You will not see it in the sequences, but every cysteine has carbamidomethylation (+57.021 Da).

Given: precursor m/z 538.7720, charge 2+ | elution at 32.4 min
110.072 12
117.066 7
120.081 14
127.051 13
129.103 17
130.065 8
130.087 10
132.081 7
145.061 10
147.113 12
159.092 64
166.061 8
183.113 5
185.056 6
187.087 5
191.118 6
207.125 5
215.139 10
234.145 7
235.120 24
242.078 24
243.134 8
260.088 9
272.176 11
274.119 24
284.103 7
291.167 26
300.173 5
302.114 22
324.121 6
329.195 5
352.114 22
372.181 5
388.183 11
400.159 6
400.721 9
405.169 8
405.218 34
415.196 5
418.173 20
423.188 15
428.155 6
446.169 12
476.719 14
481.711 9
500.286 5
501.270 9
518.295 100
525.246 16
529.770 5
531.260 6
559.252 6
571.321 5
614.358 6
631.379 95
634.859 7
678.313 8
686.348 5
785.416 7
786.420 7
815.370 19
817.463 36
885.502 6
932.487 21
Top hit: GSDWILNGSK (firm)
Elemental formula: C47H73N13O16 | Organism: Homo sapiens
Explained peaks: 117.066 a2; 127.051 b2-H2O; 129.103 y1-H2O; 130.087 y1-NH3; 145.061 b2; 147.113 y1; 159.092 imm. W; 234.145 y2; 242.078 b3-H2O; 260.088 b3; 272.176 int(WI-CO); 274.119 int(DW-CO); 291.167 y3; 300.173 int(WI); 302.114 int(DW); 388.183 y4-NH3; 400.721 y7-NH3^2+; 415.196 int(DWI); 418.173 a4; 428.155 b4-H2O; 446.169 b4; 500.286 y5-H2O; 501.270 y5-NH3; 518.295 y5; 529.770 precursor-H2O^2+; 531.260 a5; 559.252 b5; 614.358 y6-NH3; 631.379 y6; 817.463 y7; 932.487 y8

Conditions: In terms of species, the sample is from Homo sapiens. MS2 fragmentation method: HCD.